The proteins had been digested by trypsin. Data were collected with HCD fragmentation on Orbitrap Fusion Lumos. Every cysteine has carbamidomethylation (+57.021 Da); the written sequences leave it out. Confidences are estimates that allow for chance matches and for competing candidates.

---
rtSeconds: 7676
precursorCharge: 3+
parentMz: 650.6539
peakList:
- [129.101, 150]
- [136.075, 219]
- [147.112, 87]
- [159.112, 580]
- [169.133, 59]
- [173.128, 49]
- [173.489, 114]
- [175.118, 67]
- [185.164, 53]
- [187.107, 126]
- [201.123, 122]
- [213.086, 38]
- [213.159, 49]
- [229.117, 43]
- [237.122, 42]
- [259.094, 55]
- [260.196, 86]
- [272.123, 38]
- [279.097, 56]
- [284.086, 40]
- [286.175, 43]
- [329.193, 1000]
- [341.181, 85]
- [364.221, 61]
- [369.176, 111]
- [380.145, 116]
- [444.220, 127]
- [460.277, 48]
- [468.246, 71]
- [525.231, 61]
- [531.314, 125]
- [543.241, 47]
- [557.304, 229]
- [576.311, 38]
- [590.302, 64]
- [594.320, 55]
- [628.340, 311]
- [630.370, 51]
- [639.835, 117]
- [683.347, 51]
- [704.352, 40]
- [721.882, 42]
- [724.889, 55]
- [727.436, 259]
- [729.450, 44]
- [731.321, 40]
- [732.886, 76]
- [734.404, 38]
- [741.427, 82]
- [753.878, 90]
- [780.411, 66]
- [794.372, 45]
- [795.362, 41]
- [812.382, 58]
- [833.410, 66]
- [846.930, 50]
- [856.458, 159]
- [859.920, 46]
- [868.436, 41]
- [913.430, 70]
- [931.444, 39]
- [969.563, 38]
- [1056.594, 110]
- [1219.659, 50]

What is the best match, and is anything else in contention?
{"EGDIQSTVTYDLALDPGR": "99%"}

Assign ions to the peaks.
imm Y: 136.075
y1: 175.118
b3-H2O: 284.086
y3: 329.193
internal-TYD: 380.145
y4: 444.220
b5-H2O: 525.231
b5: 543.241
y5: 557.304
y6: 628.340
y13²⁺: 704.352
b7: 731.321
y7: 741.427
b8-H2O: 812.382
y8: 856.458
b9-H2O: 913.430
b9: 931.444